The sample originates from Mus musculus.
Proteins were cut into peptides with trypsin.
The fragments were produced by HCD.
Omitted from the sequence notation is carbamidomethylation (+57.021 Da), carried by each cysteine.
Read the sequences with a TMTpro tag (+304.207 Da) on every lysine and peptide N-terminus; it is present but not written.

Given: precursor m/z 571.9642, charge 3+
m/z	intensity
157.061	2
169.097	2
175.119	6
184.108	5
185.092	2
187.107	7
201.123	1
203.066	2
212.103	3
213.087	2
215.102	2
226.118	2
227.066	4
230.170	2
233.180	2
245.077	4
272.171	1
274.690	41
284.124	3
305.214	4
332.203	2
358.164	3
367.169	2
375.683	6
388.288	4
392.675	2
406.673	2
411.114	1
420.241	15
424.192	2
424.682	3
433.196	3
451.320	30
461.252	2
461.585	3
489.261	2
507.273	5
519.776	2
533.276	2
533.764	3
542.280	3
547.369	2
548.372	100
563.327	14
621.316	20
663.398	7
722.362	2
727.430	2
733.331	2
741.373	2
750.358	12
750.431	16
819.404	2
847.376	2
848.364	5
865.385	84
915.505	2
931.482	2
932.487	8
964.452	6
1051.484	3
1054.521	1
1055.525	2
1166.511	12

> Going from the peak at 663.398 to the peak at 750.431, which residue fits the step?
Subtraction gives 87.033, which matches the residue mass of serine (S) (87.032).

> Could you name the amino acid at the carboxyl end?
Lysine [K].

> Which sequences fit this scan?
DSNEDVSDPK [very strong]

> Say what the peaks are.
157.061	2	?
169.097	2	int(VS-H2O)
175.119	6	?
184.108	5	?
185.092	2	int(DP-CO)
187.107	7	int(VS)
201.123	1	?
203.066	2	int(SD)
212.103	3	?
213.087	2	int(DP)
215.102	2	int(DV)
226.118	2	?
227.066	4	int(ED-H2O)
230.170	2	?
233.180	2	?
245.077	4	int(ED)
272.171	1	?
274.690	41	y2++
284.124	3	?
305.214	4	cleaved tag
332.203	2	y3++
358.164	3	?
367.169	2	?
375.683	6	?
388.288	4	?
392.675	2	?
406.673	2	?
411.114	1	?
420.241	15	b1
424.192	2	?
424.682	3	?
433.196	3	?
451.320	30	y1
461.252	2	?
461.585	3	?
489.261	2	b2-H2O
507.273	5	b2
519.776	2	?
533.276	2	?
533.764	3	?
542.280	3	?
547.369	2	?
548.372	100	y2
563.327	14	?
621.316	20	b3
663.398	7	y3
722.362	2	a4
727.430	2	?
733.331	2	b4-NH3
741.373	2	?
750.358	12	b4
750.431	16	y4
819.404	2	?
847.376	2	b5-H2O
848.364	5	b5-NH3
865.385	84	b5
915.505	2	?
931.482	2	?
932.487	8	?
964.452	6	b6
1051.484	3	b7
1054.521	1	?
1055.525	2	?
1166.511	12	b8